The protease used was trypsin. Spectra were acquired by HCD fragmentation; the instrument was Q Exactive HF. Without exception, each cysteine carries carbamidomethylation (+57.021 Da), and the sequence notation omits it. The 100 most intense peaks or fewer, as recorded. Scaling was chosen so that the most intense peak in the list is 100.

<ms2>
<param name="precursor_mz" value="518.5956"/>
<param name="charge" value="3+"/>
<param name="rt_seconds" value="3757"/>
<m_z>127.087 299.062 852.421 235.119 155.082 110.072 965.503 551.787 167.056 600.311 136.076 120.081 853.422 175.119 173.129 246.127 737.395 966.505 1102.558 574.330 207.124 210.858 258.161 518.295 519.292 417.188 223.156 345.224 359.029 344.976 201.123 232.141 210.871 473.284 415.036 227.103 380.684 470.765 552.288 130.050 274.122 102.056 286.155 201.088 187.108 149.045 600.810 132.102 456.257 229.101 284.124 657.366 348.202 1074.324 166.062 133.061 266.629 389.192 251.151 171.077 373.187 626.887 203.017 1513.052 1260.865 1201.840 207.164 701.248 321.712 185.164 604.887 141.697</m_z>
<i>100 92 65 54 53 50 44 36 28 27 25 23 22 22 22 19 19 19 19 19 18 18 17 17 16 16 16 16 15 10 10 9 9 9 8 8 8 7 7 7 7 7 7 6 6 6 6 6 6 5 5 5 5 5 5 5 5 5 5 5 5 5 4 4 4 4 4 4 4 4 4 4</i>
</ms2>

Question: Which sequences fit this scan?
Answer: {"GPEAPHIDYTQLGR": 0.99}

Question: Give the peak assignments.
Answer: 102.056 [immonium E] | 110.072 [immonium H] | 127.087 [a2] | 136.076 [immonium Y] | 155.082 [b2] | 175.119 [y1] | 201.088 [internal-EA] | 207.124 [internal-PH-CO] | 223.156 [internal-HI-CO] | 227.103 [internal-PE] | 232.141 [y2] | 235.119 [internal-PH] | 251.151 [internal-HI] | 284.124 [b3] | 345.224 [y3] | 348.202 [internal-PHI] | 456.257 [y4-NH3] | 473.284 [y4] | 551.787 [y9^2] | 552.288 [y9^2 isotope] | 574.330 [y5] | 600.311 [y10^2] | 600.810 [y10^2 isotope] | 737.395 [y6] | 852.421 [y7] | 853.422 [y7 isotope] | 965.503 [y8] | 966.505 [y8 isotope] | 1102.558 [y9]

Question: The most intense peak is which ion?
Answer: The peak at m/z 127.087 comes from a2, that is, the first 2 residues (GP), charge 1+, minus CO.

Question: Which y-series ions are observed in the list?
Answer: y1, y2, y3, y4, y5, y6, y7, y8, y9 and y10.